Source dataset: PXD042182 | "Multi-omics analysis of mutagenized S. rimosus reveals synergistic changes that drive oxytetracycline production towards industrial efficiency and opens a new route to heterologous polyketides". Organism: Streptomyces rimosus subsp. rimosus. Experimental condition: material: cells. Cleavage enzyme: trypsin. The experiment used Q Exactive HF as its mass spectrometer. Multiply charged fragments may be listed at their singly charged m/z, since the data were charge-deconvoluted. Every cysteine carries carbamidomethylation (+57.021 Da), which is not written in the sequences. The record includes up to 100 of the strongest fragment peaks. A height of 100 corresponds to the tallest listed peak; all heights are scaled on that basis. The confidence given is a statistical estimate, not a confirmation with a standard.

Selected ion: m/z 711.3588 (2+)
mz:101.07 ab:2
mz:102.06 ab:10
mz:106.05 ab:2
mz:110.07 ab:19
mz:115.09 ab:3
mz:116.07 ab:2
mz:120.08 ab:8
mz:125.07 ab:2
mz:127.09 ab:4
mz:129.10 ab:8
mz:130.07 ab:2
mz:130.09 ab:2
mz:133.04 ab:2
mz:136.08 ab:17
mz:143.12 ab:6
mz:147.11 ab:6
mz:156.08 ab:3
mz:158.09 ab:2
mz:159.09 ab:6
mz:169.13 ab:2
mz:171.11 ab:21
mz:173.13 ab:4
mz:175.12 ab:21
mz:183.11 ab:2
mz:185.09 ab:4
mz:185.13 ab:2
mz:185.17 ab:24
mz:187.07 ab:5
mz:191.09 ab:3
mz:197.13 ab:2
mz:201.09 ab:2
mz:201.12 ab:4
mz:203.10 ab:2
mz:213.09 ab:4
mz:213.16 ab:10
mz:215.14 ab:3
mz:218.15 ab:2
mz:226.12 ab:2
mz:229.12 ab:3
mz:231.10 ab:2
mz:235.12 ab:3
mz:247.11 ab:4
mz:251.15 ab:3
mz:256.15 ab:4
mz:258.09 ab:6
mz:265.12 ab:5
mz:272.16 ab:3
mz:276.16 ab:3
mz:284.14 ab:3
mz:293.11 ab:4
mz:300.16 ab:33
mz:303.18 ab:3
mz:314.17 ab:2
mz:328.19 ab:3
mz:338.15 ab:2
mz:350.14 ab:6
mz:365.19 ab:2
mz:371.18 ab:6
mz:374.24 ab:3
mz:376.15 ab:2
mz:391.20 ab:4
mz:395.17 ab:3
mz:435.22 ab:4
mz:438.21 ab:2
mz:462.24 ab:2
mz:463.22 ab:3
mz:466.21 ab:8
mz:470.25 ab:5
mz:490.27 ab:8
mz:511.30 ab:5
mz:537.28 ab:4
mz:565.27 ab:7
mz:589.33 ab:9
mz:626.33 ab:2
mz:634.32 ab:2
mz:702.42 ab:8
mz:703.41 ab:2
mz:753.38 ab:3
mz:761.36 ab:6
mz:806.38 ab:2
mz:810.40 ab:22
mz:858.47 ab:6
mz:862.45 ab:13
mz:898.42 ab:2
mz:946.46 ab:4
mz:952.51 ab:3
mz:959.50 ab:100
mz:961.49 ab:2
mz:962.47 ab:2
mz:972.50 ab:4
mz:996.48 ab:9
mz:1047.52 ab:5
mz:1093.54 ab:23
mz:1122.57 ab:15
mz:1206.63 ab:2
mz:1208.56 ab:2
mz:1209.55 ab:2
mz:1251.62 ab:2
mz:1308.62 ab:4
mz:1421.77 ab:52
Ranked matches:
* LGEYPCLVVTDR: 99%
PTMs: only the fixed ones
Chemical formula: C62H100N16O20S
Error: +0.7 ppm
Share of listed intensity explained: 44%
Bond coverage: 10 of 11
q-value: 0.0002
Organism: Streptomyces rimosus
Precursor neutral mass: 1420.703 Da
Residues the ladder does not order: T10-D11
Peak assignments:
- 175.12: y1 +R
- 391.20: y3 +TD
- 490.27: y4 +V
- 589.33: y5 +V
- 702.42: y6 +L
- 862.45: y7 +C
- 959.50: y8 +P
- 1122.57: y9 +Y
- 1251.62: y10 +E
- 1308.62: y11 +G
- 171.11: b2 +LG
- 300.16: b3 +E
- 463.22: b4 +Y
- 158.09: y1-NH3
- 143.12: a2
- 272.16: a3
- 435.22: a4
- 350.14: GEY internal
- 371.18: PCL internal
- 470.25: PCLV internal
- 102.06: immonium E
- 133.04: immonium C(cam)
- 136.08: immonium Y